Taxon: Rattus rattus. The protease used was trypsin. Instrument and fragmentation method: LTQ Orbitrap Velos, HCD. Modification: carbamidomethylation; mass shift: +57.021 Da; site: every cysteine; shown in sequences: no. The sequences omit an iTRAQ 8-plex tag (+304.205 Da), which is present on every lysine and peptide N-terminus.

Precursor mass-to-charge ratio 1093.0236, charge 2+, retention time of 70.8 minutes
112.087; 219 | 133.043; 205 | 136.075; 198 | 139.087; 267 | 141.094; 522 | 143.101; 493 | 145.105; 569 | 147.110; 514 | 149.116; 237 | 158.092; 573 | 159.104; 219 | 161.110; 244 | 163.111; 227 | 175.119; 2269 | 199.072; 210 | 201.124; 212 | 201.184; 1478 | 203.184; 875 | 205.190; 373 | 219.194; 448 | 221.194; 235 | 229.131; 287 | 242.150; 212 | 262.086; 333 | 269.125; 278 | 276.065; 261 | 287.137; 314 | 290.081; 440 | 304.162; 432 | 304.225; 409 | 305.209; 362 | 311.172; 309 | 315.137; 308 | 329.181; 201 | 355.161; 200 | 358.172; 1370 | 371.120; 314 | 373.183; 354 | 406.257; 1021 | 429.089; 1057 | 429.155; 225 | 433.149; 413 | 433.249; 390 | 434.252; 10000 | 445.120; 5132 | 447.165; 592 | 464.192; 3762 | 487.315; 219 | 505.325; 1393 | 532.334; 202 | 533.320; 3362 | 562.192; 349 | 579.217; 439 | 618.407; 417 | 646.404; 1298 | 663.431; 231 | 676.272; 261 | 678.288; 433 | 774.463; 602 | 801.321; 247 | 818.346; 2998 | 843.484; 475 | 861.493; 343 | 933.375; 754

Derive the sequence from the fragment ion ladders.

Precursor m/z 1093.0236 at 2+ works out to 2184.033 Da neutral mass.

y series read C-terminus first; origin at water plus a proton (19.018):
y1 175.119: +156.101 = R
y2 304.162: +129.043 = E
y3 464.192: +160.030 = C(+57.02)
y4 579.217: +115.025 = D
y5 678.288: +99.071 = V
The last y ion falls 1506.75 short of MH+, which corresponds to a stretch of undetermined residues

The b ladder begins at 1.007 (a proton) and is read from the N-terminus:
b1 434.252: +433.245 = E with the terminal +304.21
b2 533.320: +99.068 = V
b3 646.404: +113.084 = L/I
b4 774.463: +128.059 = Q
b5 861.493: +87.030 = S

Between the cleavages of b 861.493 and y 678.288, by the precursor mass: 646.27 = a stretch of undetermined residues

So far the sequence reads EVLQS[646.27 Da]VDCER, with masses in place of the unread parts. Read L as L or I.

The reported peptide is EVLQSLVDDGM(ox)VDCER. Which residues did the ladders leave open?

LVDDGM(ox) accounts for the 646.27 gap (calc. 646.263).
Peptide mass: 2184.035 Da (calculated).

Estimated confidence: 0.99
Interpreted peaks:
- 112.087: imm R-NH3
- 133.043: imm C(cam)
- 158.092: y1-NH3+
- 175.119: y1+
- 201.124: SL internal
- 242.150: LQ internal
- 262.086: CE-CO internal
- 276.065: DC internal
- 287.137: y2-NH3+
- 290.081: CE internal
- 304.162: y2+
- 305.209: tag ion
- 311.172: LQS-H2O internal
- 329.181: LQS internal
- 406.257: a1+
- 434.252: b1+
- 447.165: y3-NH3+
- 464.192: y3+
- 505.325: a2+
- 533.320: b2+
- 562.192: y4-NH3+
- 579.217: y4+
- 618.407: a3+
- 646.404: b3+
- 678.288: y5+
- 774.463: b4+
- 818.346: y14-NH3++
- 843.484: b5-H2O+
- 861.493: b5+
- 933.375: y8-CH4SO+